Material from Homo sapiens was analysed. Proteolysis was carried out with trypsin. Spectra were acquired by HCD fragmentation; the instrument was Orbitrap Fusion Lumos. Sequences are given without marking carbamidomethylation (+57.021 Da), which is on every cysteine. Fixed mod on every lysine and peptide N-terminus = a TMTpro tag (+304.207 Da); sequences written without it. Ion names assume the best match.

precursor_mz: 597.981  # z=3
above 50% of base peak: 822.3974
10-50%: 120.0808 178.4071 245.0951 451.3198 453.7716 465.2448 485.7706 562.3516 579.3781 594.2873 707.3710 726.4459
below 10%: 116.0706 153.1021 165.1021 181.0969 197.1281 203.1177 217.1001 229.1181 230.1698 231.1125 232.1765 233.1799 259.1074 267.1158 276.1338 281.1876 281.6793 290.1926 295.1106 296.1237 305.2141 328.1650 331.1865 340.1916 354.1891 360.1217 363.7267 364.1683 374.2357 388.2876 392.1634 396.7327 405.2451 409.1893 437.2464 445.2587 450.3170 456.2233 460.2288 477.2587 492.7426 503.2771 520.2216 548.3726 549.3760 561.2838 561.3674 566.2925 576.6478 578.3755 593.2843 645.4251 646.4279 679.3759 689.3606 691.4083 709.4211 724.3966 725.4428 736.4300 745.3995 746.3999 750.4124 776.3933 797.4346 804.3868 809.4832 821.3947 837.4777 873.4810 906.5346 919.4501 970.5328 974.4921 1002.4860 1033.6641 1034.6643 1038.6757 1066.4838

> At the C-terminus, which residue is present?
Lysine [K].

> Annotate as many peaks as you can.
y1 451.3198, y2 579.3781, y2^2+ 290.1926, y3 726.4459, y3^2+ 363.7267, y4 873.4810, y4^2+ 437.2464, y5 970.5328, y5^2+ 485.7706, b1 465.2448, b2 594.2873, b3 707.3710, b4 822.3974, b5 919.4501, b6 1066.4838, y2-H2O 561.3674, y2-NH3 562.3516, y2-NH3^2+ 281.6793, y3-NH3 709.4211, y4-CH4SO 809.4832, y4-CH4SO^2+ 405.2451, y5-CH4SO 906.5346, y5-CH4SO^2+ 453.7716, y5-NH3^2+ 477.2587, b3-H2O 689.3606, b4-H2O 804.3868, b6-CH4SO 1002.4860, a2 566.2925, a3 679.3759, p-CH4SO^3+ 576.6478, internal PM(ox)-CO 217.1001, internal ID 229.1181, internal PM(ox) 245.0951, internal M(ox)F-CO 267.1158, internal FQ 276.1338, internal M(ox)F 295.1106, internal DPM(ox) 360.1217, internal PM(ox)F 392.1634, internal PM(ox)FQ 520.2216, imm. F 120.0808, intact tag 305.2141

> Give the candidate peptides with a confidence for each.
1) CEIDPM(ox)FQK | high

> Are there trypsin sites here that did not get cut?
There are none.

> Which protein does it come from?
Condensin complex subunit 2 (NCAPH, Q15003), residues 239 to 247.

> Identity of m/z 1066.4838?
Ion b6 is the peak at m/z 1066.4838: the first 6 residues (CEIDPM), charge 1+.